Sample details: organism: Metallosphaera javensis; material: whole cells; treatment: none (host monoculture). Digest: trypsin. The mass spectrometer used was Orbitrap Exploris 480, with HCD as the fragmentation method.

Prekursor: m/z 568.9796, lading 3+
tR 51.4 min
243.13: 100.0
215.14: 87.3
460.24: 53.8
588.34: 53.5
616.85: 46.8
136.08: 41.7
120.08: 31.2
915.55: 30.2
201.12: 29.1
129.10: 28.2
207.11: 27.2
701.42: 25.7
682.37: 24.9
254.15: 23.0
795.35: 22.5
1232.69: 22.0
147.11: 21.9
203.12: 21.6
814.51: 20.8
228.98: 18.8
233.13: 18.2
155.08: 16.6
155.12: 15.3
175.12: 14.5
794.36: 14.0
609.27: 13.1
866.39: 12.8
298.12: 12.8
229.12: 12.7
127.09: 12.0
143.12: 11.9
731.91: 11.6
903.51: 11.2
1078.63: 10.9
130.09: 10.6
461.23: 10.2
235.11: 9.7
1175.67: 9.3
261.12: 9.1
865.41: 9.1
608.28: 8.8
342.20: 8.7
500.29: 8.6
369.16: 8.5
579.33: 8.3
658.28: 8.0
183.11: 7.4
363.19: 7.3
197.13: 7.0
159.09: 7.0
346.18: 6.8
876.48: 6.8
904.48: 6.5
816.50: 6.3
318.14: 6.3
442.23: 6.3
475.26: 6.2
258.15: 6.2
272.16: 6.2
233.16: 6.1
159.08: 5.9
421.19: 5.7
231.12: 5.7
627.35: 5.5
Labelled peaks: 127.09 GP-CO internal, 129.10 y1-H2O, 130.09 y1-NH3, 136.08 imm(Y), 147.11 y1, 155.08 GP internal, 201.12 EV-CO internal, 203.12 VM-CO internal, 215.14 a2, 229.12 EV internal, 231.12 VM internal, 233.13 PY-CO internal, 243.13 b2, 258.15 y2-H2O, 261.12 PY internal, 318.14 GPY internal, 342.20 b3, 363.19 y3, 442.23 y4-H2O, 460.24 y4, 475.26 PYTL internal, 579.33 y10-H2O²⁺, 588.34 y5, 616.85 y11²⁺, 682.37 y12²⁺, 701.42 y6, 731.91 y13²⁺, 814.51 y7, 915.55 y8, 1175.67 y10, 1232.69 y11
Putative peptide: IEVMGPYTLLKPSEK - near certain, 99%
Modified residues: none
Elemental formula: C78H129N17O23S
Precursor mass error: +0.1 ppm
Explained intensity: 67%
Precursor neutral mass: 1703.917 Da